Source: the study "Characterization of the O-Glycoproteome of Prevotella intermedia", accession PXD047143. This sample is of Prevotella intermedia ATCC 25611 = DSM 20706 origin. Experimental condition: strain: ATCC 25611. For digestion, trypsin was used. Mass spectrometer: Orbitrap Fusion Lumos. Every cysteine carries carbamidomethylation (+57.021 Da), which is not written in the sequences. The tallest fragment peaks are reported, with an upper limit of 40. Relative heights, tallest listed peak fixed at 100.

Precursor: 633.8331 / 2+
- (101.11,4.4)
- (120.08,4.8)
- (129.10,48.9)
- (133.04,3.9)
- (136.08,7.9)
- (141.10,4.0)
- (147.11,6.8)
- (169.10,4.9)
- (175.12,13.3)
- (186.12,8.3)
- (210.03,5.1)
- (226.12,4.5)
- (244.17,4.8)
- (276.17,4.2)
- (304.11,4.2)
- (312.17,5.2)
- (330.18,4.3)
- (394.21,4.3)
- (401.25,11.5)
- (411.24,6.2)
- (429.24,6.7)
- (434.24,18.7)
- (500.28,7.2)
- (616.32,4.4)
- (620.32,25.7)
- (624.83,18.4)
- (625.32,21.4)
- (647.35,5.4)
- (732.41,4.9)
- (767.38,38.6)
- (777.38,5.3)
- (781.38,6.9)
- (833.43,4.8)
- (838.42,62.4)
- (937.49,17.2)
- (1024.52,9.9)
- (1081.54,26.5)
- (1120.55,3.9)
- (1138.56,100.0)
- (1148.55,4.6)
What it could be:
1) KGGSVAFWGTTR (very high)
Mods: none; Calculated mass: 1265.6517 Da; Precursor mass error: -0.0 ppm; Explained intensity: 79%; Cleavages seen: 10 of 11
Assigned peaks: 101.11: a1; 120.08: immonium F; 169.10: b2-NH3; 175.12: y1; 186.12: b2; 226.12: b3-NH3; 276.17: y2; 312.17: b4-H2O; 330.18: b4; 401.25: a5; 411.24: b5-H2O; 429.24: b5; 434.24: y4; 500.28: b6; 620.32: y5; 624.83: parent-H2O(2+); 625.32: parent-NH3(2+); 647.35: b7; 767.38: y6; 833.43: b8; 838.42: y7; 937.49: y8; 1024.52: y9; 1081.54: y10; 1120.55: y11-H2O; 1138.56: y11